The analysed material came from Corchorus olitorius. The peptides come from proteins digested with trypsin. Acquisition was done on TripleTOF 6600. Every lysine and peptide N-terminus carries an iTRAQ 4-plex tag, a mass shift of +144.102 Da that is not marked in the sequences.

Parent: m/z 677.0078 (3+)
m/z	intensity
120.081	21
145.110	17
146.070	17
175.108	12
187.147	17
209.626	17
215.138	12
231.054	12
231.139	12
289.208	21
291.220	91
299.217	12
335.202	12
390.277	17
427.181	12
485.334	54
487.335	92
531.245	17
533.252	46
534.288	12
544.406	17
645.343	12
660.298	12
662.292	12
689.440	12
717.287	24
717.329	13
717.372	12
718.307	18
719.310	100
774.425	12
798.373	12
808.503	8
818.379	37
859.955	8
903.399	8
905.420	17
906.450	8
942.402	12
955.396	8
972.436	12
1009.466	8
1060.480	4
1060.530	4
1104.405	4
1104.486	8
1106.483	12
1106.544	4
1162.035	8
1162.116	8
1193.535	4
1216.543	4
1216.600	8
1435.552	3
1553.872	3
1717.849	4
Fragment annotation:
120.081  imm. F
145.110  intact tag
291.220  y1
390.277  y2
487.335  y3
533.252  b3
662.292  b4
689.440  y5
719.310  b5
818.379  b6
905.420  b7
1106.483  b9
Match: SWDEGVSSNFSTTPVK
Confidence in the match: high
Elemental formula: C84[13C]6H137N21[15N]2O30
Monoisotopic mass: 2028.0044 Da
Mass error: -1.4 ppm
Intensity explained: 48%
Backbone bonds with an ion: 10 of 15
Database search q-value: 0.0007